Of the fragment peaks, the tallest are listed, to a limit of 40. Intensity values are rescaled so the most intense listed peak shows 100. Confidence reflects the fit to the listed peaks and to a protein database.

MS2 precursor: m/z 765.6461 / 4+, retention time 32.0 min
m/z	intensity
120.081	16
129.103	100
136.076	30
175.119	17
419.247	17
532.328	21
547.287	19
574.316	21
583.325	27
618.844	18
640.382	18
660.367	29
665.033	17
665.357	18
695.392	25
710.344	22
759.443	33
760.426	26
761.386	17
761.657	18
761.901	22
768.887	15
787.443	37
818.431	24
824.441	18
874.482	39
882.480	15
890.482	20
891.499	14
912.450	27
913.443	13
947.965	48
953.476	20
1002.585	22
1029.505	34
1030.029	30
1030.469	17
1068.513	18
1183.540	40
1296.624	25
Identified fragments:
120.081: immonium F
129.103: a_2
136.076: immonium Y
175.119: y_1
419.247: y_3
532.328: y_4
574.316: b_10-H2O 2+
583.325: b_10 2+
618.844: b_11 2+
640.382: b_6
695.392: y_5
761.386: p-NH3 4+
768.887: b_14 2+
787.443: b_7
818.431: b_15 2+
824.441: y_6
874.482: b_8
882.480: b_16 2+
912.450: y_15 2+
947.965: y_16 2+
953.476: y_7
1002.585: b_9
1029.505: y_17 2+
1068.513: y_8
1183.540: y_9
1296.624: y_10
Interpretation: VGDRVLFSKYAGNEVKIDDEEYLIMR - high
PTMs: none; Formula: C136H215N35O43S; Error: +3.9 ppm; Bond coverage: 17 of 25; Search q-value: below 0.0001; Source protein: Co-chaperonin GroES (groES, A0A1M6E6F8); Position in protein: 61-86; Neutral mass: 3058.555 Da

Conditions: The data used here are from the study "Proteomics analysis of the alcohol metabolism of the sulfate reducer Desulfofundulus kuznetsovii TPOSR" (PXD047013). The sample comes from Desulfofundulus sp. TPOSR. Sample conditions: strain: TPOSR (DSM 110707); genome: GCF_011393055.1; material: cells; treatment: lactate (20 mM) as electron donor; time: mid-exponential phase. Peptides were produced with trypsin as the protease. Note that the data were acquired on Orbitrap Exploris 480 with HCD fragmentation.